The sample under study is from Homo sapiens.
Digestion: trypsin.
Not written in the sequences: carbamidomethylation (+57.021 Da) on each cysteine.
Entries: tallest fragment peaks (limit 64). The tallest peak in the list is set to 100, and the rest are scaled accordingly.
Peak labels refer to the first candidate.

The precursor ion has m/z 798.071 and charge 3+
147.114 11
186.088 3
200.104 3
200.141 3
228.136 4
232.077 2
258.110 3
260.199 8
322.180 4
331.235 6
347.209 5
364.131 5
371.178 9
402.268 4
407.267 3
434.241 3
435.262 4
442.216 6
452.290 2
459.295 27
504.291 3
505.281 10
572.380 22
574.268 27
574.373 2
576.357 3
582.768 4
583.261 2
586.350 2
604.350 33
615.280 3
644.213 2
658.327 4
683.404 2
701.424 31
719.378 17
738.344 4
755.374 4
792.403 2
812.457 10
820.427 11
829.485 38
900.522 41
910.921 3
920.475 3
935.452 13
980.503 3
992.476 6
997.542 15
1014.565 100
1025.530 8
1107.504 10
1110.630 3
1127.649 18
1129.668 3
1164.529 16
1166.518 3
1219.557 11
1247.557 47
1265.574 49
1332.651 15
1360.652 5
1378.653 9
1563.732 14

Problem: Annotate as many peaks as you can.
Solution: 147.114 = y1, 260.199 = y2, 331.235 = y3, 459.295 = y5, 572.380 = y6, 701.424 = y7, 829.485 = y8, 900.522 = y9, 1014.565 = y10, 1127.649 = y11, 755.374 = y23(3+), 200.141 = b2, 347.209 = b3, 434.241 = b4, 505.281 = b5, 604.350 = b6, 719.378 = b7, 820.427 = b8, 935.452 = b9, 992.476 = b10, 1107.504 = b11, 1164.529 = b12, 582.768 = b12(2+), 1265.574 = b13, 1378.653 = b14, 1563.732 = b16, 910.921 = b18(2+), 812.457 = y8-NH3, 997.542 = y10-NH3, 1110.630 = y11-NH3, 1247.557 = b13-H2O, 1360.652 = b14-H2O, 738.344 = b15-NH3(2+), 576.357 = a6, 792.403 = parent-NH3(3+), 186.088 = int NA, 200.104 = int AQ, 228.136 = int IN, 258.110 = int QE

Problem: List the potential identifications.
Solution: KAFSAVDTDGN[Deamidated]GTINAQELGAALK
Match confidence: 0.99